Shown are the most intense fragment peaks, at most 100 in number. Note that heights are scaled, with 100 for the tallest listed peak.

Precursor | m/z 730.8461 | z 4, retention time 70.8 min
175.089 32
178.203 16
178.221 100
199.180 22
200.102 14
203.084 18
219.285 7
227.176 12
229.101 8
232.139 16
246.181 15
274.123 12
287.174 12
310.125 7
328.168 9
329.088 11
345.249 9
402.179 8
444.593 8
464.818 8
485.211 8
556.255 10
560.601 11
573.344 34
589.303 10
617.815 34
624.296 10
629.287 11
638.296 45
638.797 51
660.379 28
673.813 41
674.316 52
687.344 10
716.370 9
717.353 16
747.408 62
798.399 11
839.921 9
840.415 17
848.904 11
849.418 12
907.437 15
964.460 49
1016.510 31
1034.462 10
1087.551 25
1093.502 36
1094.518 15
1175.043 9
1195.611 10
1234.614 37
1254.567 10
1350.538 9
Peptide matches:
1. AMAQTAIK[GG]AMHQAQTMEGC[Carbamidomethyl]SSPMVVK, probability 99%
Modified residues: a diglycine remnant of ubiquitin on K8 and carbamidomethylation on C19; Chemical formula: C119H202N36O39S5; Explained intensity: 38%; Bond coverage: 14 of 25; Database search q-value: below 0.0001; Source protein: CUGBP Elav-like family member 1 (CELF1, Q92879); Protein positions: 159-184; Measured neutral mass: 2919.355 Da; Residues whose order the peaks leave open: A1-M2, T5-I7, K8-Q14, P22-M23, V25-K26
Fragment matches: 246.181 = y2 | 345.249 = y3 | 573.344 = y5 | 287.174 = y5^2 | 660.379 = y6 | 747.408 = y7 | 907.437 = y8 | 964.460 = y9 | 1093.502 = y10 | 840.415 = y22^3 | 203.084 = b2 | 274.123 = b3 | 402.179 = b4 | 687.344 = b7 | 798.399 = b14^2 | 848.904 = b15^2 | 485.211 = b5-18 | 556.255 = b6-18 | 839.921 = b15-18^2 | 175.089 = a2 | 328.168 = int(PMV)

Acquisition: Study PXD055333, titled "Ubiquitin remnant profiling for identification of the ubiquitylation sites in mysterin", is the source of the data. Sampled organism(s): Homo sapiens. The sample: strain: HEK293T; material: cells; genotype: mysterin RING finger and ATPase mutant (H4014N/K2426A/K2775A) overexpression; extract: K-ε-GG ubiquitin remnant peptide enrichment. Digestion of the proteins employed trypsin. MS/MS on Orbitrap Fusion Lumos, fragmentation by HCD.